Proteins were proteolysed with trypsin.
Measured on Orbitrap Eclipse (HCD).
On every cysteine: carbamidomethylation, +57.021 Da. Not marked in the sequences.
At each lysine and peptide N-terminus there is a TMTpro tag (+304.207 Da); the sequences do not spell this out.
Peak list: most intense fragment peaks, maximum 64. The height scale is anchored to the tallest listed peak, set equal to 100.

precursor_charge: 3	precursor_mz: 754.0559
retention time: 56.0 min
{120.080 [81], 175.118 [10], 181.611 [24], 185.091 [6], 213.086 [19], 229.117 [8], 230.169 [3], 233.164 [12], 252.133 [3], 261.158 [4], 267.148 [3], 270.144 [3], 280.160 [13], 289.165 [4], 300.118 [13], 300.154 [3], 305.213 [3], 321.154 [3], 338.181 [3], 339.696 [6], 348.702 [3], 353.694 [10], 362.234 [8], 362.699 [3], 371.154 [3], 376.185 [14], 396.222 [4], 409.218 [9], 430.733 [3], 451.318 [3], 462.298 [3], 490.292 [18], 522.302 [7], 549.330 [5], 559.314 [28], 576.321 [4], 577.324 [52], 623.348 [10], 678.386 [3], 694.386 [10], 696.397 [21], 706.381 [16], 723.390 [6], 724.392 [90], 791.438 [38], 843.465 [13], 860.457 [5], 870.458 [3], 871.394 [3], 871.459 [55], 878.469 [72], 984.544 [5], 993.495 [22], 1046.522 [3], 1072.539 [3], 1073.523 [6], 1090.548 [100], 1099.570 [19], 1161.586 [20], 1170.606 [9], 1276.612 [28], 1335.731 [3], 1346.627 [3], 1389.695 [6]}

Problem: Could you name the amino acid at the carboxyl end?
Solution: R, arginine.

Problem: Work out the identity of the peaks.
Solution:
- 175.118: y(1) +R
- 338.181: y(2) +Y
- 409.218: y(3) +A
- 522.302: y(4) +L
- 623.348: y(5) +T
- 694.386: y(6) +A
- 791.438: y(7) +P
- 396.222: y(7)++
- 878.469: y(8) +S
- 993.495: y(9) +D
- 1090.548: y(10) +P
- 1161.586: y(11) +A
- 1276.612: y(12) +D
- 1389.695: y(13) +I
- 362.234: b(1) +G
- 490.292: b(2) +Q
- 577.324: b(3) +S
- 724.392: b(4) +F
- 871.459: b(5) +F
- 984.544: b(6) +I
- 1099.570: b(7) +D
- 1170.606: b(8) +A
- 321.154: y(2)-NH3
- 860.457: y(8)-H2O
- 430.733: y(8)-H2O++
- 1072.539: y(10)-H2O
- 1073.523: y(10)-NH3
- 559.314: b(3)-H2O
- 706.381: b(4)-H2O
- 462.298: a(2)
- 549.330: a(3)
- 696.397: a(4)
- 843.465: a(5)
- 185.091: internal SP
- 213.086: internal PD
- 229.117: internal ID
- 233.164: internal FI-CO
- 252.133: internal PAT-H2O
- 261.158: internal FI
- 270.144: internal PAT
- 300.118: internal PDS
- 300.154: internal IDA
- 371.154: internal APDS
- 376.185: internal FID
- 120.080: imm F
- 305.213: whole tag

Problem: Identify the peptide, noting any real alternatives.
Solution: GQSFFIDAPDSPATLAYR, 0.99

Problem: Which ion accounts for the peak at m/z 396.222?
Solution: The ion observed at m/z 396.222 is y(7)++. It represents the last 7 residues (PATLAYR), charge 2+.